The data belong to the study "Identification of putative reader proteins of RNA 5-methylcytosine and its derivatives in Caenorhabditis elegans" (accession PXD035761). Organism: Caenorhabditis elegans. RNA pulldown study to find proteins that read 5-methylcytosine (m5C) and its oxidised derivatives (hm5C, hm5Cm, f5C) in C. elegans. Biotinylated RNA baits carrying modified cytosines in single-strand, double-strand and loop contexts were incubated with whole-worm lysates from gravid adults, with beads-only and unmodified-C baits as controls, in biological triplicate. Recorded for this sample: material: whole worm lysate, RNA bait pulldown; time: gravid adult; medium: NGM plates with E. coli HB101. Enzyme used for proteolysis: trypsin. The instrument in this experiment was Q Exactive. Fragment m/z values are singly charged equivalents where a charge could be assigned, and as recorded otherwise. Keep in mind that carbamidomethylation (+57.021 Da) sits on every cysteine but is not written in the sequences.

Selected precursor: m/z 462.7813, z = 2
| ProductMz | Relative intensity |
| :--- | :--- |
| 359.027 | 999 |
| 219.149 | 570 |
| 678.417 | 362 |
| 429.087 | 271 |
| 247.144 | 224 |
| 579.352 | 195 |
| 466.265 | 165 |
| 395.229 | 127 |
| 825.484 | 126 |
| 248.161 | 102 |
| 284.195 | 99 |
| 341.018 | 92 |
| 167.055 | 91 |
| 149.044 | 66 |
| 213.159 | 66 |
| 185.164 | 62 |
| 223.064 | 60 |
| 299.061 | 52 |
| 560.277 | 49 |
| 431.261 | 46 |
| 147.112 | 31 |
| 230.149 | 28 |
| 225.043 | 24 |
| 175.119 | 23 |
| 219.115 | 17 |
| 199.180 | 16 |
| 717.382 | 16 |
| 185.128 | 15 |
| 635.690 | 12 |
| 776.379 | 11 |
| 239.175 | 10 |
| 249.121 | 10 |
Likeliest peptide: VFVIAFTK (0.99)
Chemical formula: C47H73N9O10 | Precursor mass error: +0.0 ppm | Explained intensity: 55% | Bond coverage: 7 of 7 | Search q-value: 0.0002
Fragment assignments: 147.112 is y1; 185.128 is int(IA); 185.164 is int(VI-CO); 213.159 is int(VI); 219.149 is a2; 230.149 is y2-H2O; 247.144 is b2; 248.161 is y2; 249.121 is int(FT); 284.195 is int(VIA); 395.229 is y3; 431.261 is int(FVIA); 466.265 is y4; 579.352 is y5; 678.417 is y6; 825.484 is y7